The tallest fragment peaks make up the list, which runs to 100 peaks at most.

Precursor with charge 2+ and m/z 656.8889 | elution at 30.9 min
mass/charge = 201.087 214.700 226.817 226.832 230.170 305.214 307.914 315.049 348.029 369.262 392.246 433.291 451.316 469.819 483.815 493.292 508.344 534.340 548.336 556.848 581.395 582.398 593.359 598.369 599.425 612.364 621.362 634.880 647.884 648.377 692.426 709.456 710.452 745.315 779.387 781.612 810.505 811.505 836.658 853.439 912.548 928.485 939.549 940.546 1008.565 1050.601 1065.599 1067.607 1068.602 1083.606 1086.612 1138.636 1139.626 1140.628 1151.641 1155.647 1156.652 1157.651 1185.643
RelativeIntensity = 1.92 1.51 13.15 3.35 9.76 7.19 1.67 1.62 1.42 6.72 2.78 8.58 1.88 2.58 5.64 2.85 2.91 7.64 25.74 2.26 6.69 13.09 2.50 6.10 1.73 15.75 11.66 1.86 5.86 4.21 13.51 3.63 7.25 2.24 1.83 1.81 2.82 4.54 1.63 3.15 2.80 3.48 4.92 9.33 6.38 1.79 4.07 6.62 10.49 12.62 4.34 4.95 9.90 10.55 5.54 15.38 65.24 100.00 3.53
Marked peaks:
y1	451.316
y2	508.344
y4	692.426
b1	392.246
b2	493.292
b3	621.362
a3	593.359
precursor-H2O++	647.884
precursor-NH3++	648.377
tag ion	305.214
Candidate: [TMTpro]-STQPSGK[TMTpro] (very likely)
Mods: a TMTpro tag on the N-terminus and a TMTpro tag on K7
Chemical formula: C44[13C]14H99N11[15N]4O18
Error: -0.8 ppm
Intensity explained: 11%
Cleavages seen: 5 of 6
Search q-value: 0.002
Measured neutral mass: 1311.763 Da
Stretches of unproven order: P4-S5

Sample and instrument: Digestion protease: trypsin. The instrument in this experiment was Orbitrap Fusion Lumos.